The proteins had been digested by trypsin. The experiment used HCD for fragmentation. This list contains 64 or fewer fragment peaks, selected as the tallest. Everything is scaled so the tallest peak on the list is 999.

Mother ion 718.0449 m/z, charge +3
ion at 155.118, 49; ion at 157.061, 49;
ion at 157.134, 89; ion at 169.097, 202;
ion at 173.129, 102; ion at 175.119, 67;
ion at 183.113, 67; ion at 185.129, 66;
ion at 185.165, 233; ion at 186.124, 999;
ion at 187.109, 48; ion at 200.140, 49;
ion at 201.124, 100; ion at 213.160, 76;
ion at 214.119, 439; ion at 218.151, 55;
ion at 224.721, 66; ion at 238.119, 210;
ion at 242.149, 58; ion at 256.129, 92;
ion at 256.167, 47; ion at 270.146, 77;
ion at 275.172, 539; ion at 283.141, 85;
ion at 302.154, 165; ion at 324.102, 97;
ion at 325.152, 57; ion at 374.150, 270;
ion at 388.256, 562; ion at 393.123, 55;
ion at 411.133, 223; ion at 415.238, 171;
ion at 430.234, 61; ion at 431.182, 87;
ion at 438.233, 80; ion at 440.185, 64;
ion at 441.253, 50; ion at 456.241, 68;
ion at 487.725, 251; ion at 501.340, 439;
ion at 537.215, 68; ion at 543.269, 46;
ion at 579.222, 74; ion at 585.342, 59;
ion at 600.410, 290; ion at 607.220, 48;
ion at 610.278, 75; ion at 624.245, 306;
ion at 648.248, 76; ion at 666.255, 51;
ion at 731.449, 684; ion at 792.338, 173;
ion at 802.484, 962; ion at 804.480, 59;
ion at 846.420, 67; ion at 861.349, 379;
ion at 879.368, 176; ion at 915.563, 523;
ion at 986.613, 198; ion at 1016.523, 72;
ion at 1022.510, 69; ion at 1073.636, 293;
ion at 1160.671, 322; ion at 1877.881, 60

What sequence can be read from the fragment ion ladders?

With m/z 718.0449 and charge 3+, the precursor has a neutral mass of 2151.113 Da.

Start at 19.018 (water plus a proton) and follow the y series from the C-terminus:
y2 218.151: +199.133 = a gap, perhaps A + K
y3 275.172: +57.021 = G
y4 388.256: +113.084 = L/I
y5 501.340: +113.084 = L/I
y6 600.410: +99.070 = V
y7 731.449: +131.039 = M
y8 802.484: +71.035 = A
y9 915.563: +113.079 = L/I
y10 986.613: +71.050 = A
y11 1073.636: +87.023 = S
y12 1160.671: +87.035 = S
How far from the last y ion to MH+? 991.45 = a gap (residues unknown)

From a start of one proton (1.007), the b ions read from the N-terminal end:
b2 214.119: +213.112 = a gap, perhaps G + R, or N + V
b3 374.150: +160.031 = C(+57.02)
b4 537.215: +163.065 = Y
b5 624.245: +87.030 = S
b7 792.338: +168.093 = a gap, perhaps A + P
b8 879.368: +87.030 = S

The complement of y 1160.671 lies 113.09 from b 879.368: L/I

Putting the steps together: [213.112 Da]C(+57.02)YS[168.093 Da]SLSSALAMVLLG[199.133 Da]. This is not a full sequence. Each L may be isoleucine.

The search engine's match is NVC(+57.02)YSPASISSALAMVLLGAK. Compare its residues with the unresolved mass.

- NV: calculated 213.111, observed 213.112
- PA: calculated 168.090, observed 168.093
- AK: calculated 199.132, observed 199.133
The whole peptide comes to 2151.107 Da, against 2151.113 measured.

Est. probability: 99%
Peaks accounted for: internal AL-CO = 157.134, internal PA = 169.097, internal AL = 185.129, internal VL-CO = 185.165, a2+ = 186.124, y2-H2O+ = 200.140, y2-NH3+ = 201.124, internal VL = 213.160, b2+ = 214.119, y2+ = 218.151, internal SPA-H2O = 238.119, internal LGA = 242.149, internal SPA = 256.129, internal ALA = 256.167, y3+ = 275.172, internal AMV = 302.154, internal C(+57.02)Y = 324.102, b3+ = 374.150, y4+ = 388.256, internal C(+57.02)YS-H2O = 393.123, internal C(+57.02)YS = 411.133, internal LAMV = 415.238, y5+ = 501.340, b4+ = 537.215, y6+ = 600.410, b5-NH3+ = 607.220, b5+ = 624.245, y7+ = 731.449, b7+ = 792.338, y8+ = 802.484, b8-H2O+ = 861.349, b8+ = 879.368, y9+ = 915.563, y10+ = 986.613, y11+ = 1073.636, y12+ = 1160.671